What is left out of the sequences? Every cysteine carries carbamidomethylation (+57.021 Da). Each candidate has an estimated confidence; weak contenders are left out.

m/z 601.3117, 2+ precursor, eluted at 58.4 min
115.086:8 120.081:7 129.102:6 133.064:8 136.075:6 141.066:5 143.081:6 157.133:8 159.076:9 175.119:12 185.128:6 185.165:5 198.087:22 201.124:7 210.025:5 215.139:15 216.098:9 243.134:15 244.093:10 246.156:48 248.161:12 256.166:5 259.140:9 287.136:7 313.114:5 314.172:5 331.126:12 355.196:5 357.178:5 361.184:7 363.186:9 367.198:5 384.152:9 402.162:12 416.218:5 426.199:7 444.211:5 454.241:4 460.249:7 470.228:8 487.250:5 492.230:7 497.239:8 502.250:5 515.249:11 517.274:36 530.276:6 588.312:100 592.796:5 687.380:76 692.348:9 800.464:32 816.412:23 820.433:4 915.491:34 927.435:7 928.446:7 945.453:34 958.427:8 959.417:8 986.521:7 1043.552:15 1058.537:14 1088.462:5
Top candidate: ASGADLVAGVDAR
ID confidence: very strong
Mods: none
Chemical formula: C49H84N16O19
Backbone bonds with an ion: 11 of 12
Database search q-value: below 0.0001
From protein: Adenine phosphoribosyltransferase (apt, P9WQ07)
Residues whose order the peaks leave open: A1-S2
Fragment assignments: b2-H2O at 141.07 | b2 at 159.08 | y1 at 175.12 | b3-H2O at 198.09 | b3 at 216.10 | int. GAD at 244.09 | y2 at 246.16 | a4 at 259.14 | b4 at 287.14 | int. SGAD at 331.13 | int. GADL at 357.18 | y3 at 361.18 | b5-H2O at 384.15 | b5 at 402.16 | y4 at 460.25 | a6 at 487.25 | b6-H2O at 497.24 | b6 at 515.25 | y5 at 517.27 | y6 at 588.31 | prec-NH3++ at 592.80 | y7 at 687.38 | y8 at 800.46 | y9 at 915.49 | y10 at 986.52 | y11 at 1043.55

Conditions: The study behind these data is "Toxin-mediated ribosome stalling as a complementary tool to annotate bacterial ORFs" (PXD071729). The origin of the sample is Mycobacterium tuberculosis H37Rv. Cleaved with trypsin. The data come from Orbitrap Eclipse.